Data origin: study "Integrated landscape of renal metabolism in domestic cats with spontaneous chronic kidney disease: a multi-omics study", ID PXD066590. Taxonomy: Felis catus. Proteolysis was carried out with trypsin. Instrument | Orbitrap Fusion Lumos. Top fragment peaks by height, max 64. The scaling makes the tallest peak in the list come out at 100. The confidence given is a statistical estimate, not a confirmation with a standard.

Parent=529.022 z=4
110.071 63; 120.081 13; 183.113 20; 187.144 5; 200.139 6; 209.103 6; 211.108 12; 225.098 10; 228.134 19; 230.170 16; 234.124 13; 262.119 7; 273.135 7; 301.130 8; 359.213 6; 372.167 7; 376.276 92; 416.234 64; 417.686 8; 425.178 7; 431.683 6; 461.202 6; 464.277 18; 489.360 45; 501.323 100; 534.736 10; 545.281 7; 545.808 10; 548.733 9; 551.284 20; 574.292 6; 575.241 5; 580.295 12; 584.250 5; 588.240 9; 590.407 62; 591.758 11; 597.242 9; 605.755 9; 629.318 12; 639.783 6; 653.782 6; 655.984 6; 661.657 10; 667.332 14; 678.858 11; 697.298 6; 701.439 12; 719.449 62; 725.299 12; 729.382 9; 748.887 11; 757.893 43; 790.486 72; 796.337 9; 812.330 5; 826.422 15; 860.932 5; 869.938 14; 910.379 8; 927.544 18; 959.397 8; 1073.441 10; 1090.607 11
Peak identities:
110.071 immonium H
120.081 immonium F
200.139 a2
209.103 internal HA
211.108 b2-NH3
225.098 internal SH
228.134 b2
230.170 cleaved tag
234.124 internal NF-CO
262.119 internal NF
273.135 internal YH-CO
301.130 internal YH
372.167 internal FSH
376.276 y1
425.178 internal GTHE
464.277 y6^2
489.360 y2
545.808 y7^2
551.284 y12^3
580.295 y13^3
590.407 y3
629.318 y14^3
653.782 b11-NH3^2
667.332 y15^3
678.858 y9^2
701.439 y4-H2O
719.449 y4
729.382 y10^2
748.887 y11-H2O^2
757.893 y11^2
790.486 y5
826.422 y12^2
860.932 y13-H2O^2
869.938 y13^2
927.544 y6
1090.607 y7
Top hit: LNFSHGTHEYHAETIK(+229.16)
Estimated confidence: 99%
Modifications: a TMT 6/10/11-plex tag on K16
Molecular formula: C92[13C]4H142N25[15N]O28
Theoretical neutral mass: 2112.0591 Da
Matched intensity: 67%
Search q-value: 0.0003
From protein: Pyruvate kinase PKM (PKM, P11979)
Residues: 74-89
Neutral mass: 2112.059 Da